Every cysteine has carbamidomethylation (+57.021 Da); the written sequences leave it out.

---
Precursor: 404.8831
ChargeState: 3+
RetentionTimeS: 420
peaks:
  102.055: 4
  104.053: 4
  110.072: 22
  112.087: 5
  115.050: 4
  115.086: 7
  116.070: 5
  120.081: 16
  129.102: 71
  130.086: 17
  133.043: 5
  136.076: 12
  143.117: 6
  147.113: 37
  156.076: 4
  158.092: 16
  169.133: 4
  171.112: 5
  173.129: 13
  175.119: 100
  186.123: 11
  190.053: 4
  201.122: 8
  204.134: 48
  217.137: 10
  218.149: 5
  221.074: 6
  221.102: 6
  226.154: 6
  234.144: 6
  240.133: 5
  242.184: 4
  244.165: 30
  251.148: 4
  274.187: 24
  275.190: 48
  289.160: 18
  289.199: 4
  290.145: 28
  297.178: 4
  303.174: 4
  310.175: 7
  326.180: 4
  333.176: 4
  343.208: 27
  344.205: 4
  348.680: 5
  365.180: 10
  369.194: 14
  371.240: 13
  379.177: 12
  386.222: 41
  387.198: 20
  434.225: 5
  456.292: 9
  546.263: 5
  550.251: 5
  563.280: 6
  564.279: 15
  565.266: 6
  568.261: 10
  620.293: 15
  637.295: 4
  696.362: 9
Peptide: NRPHDHLPAR
Confidence: tentative, 55%
Peak assignments:
- 175.119: y1
- 343.208: y3
- 456.292: y4
- 297.178: y5++
- 620.293: b5
- 379.177: b6++
- 158.092: y1-NH3
- 326.180: y3-NH3
- 110.072: immonium H
- 112.087: immonium R-NH3

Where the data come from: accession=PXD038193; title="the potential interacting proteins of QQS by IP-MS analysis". Organism of origin: Arabidopsis thaliana. Sample details: material: anthers; time: flower stage 12-15; genotype: QQS overexpression (35S:QQS-Flag); extract: anti-FLAG immunoprecipitation. The proteins underwent trypsin digestion. The mass spectrometer used was LTQ, with HCD as the fragmentation method.